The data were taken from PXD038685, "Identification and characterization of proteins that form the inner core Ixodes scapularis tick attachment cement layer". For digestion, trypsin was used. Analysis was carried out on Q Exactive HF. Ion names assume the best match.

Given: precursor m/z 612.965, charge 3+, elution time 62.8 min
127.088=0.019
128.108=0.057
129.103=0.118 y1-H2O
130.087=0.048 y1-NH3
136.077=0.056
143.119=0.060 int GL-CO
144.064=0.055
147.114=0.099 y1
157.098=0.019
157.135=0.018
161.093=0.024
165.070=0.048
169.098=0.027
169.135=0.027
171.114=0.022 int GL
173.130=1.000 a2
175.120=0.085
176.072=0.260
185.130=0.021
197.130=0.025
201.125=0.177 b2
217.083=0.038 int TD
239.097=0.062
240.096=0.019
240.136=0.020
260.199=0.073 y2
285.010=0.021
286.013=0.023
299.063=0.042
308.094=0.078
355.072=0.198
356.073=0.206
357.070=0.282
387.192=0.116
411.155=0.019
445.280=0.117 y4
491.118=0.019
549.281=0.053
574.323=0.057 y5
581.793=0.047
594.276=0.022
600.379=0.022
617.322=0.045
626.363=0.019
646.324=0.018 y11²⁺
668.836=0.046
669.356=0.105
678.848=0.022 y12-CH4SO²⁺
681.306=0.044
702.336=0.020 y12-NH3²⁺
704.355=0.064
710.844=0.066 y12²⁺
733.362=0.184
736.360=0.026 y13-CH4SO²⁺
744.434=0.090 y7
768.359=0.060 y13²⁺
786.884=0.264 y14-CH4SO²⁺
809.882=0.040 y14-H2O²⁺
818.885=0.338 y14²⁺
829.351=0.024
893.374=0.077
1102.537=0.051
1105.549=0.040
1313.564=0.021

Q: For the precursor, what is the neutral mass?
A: Result 1835.873 Da; calc: (m/z − 1.00728) × 3.

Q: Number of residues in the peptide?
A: Its length is 16 residues.

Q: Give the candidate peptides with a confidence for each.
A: SITDEERM[Oxidation]DGLEGQLK, probability 0.99

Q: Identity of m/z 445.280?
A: Ion y4 is the peak at m/z 445.280: the last 4 residues (GQLK), charge 1+.

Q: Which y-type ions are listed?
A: y1, y2, y4, y5, y7, y11, y12, y13 and y14.

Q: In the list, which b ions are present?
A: b2.